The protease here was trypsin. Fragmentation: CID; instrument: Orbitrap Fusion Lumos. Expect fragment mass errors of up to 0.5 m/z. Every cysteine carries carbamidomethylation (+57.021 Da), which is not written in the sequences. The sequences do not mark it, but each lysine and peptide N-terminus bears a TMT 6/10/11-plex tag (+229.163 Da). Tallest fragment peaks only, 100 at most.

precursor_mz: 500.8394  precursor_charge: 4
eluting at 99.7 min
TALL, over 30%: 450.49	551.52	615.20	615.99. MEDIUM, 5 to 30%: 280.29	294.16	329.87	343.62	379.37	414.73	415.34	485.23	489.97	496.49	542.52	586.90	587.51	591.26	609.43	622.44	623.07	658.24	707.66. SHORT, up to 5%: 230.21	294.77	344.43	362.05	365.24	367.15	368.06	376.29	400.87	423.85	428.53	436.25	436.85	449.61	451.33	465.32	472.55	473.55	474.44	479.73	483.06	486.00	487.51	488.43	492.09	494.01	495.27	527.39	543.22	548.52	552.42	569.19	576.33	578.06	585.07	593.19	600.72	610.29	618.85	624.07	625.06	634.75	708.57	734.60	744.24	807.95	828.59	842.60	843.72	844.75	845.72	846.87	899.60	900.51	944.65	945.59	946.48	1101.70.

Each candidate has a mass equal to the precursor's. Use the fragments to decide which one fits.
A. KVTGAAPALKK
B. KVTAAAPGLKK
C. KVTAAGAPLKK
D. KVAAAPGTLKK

Option D. Ion matches (b and y): 15 for A, 13 for B, 15 for C and 25 for D.

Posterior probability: 0.99
Fragment matches: 551.52 -> y6 2+; 450.49 -> b5 2+; 379.37 -> b3 2+; 658.24 -> y9 2+; 414.73 -> b4 2+; 489.97 -> b6-H2O 2+; 343.62 -> b2 2+; 622.44 -> y8 2+; 707.66 -> y10 2+; 586.90 -> y7 2+; 587.51 -> b1; 376.29 -> y1; 899.60 -> b5; 423.85 -> y3 2+; 900.51 -> b5 iso1